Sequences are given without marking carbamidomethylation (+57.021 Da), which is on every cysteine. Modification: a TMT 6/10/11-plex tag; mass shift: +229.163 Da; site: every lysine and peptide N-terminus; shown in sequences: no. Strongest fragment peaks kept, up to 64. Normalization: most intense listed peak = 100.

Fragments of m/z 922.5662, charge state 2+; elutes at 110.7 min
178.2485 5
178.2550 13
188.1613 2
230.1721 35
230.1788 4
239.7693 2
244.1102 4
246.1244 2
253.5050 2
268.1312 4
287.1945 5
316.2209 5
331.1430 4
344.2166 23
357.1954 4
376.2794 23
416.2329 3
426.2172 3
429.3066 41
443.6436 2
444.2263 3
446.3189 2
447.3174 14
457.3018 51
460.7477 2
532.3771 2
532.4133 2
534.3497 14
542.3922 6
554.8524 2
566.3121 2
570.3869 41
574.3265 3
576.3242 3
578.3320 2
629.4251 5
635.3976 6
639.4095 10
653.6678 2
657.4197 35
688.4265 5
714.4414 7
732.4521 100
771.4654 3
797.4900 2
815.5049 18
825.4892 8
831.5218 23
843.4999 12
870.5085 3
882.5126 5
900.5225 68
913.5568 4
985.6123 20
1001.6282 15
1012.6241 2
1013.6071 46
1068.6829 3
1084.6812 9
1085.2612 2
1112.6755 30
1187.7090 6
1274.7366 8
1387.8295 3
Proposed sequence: GGILSWGIVPTSAK
Confidence: secure, 99%
Could also be: none
Calculated mass: 1843.0973 Da
Error: +11.1 ppm
Intensity explained: 90%
Backbone bonds with an ion: 13 of 13
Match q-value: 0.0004
Protein: Methionine synthase (Dhaf_2318, B8FTB5)
Protein positions: 278-291
Species: Desulfitobacterium hafniense
Stretches of unproven order: none
Ion assignments: 732.4521 (y5), 900.5225 (b7), 457.3018 (b3), 1013.6071 (b8), 570.3869 (b4), 429.3066 (a3), 230.1721 (whole tag), 657.4197 (b5), 1112.6755 (b9), 376.2794 (y1), 344.2166 (b2), 831.5218 (y6), 985.6123 (a8), 815.5049 (a6), 1001.6282 (y8), 447.3174 (y2), 534.3497 (y3), 843.4999 (b6), 639.4095 (b5-H2O), 1084.6812 (a9), 1274.7366 (y10), 825.4892 (b6-H2O), 714.4414 (y5-H2O), 542.3922 (a4), 635.3976 (y4), 1187.7090 (y9), 287.1945 (b1), 629.4251 (a5), 316.2209 (a2), 882.5126 (b7-H2O), 331.1430 (internal SWG), 244.1102 (internal WG), 913.5568 (p-H2O++), 357.1954 (internal WGI), 1387.8295 (y11), 444.2263 (internal LSWG)

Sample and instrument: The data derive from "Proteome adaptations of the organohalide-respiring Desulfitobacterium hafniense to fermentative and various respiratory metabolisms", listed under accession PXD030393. Sample from Desulfitobacterium hafniense DCB-2. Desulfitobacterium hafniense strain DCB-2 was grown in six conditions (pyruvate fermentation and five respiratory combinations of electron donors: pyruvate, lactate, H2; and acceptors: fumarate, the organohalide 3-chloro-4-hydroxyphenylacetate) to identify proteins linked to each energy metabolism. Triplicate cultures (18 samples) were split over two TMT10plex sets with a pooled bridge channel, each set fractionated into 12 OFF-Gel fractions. Sample details: strain: DCB-2; material: cells; extract: OFF-Gel peptide fraction; fraction: 12. Cleaved with trypsin. Data were collected with HCD fragmentation on Orbitrap Fusion Lumos.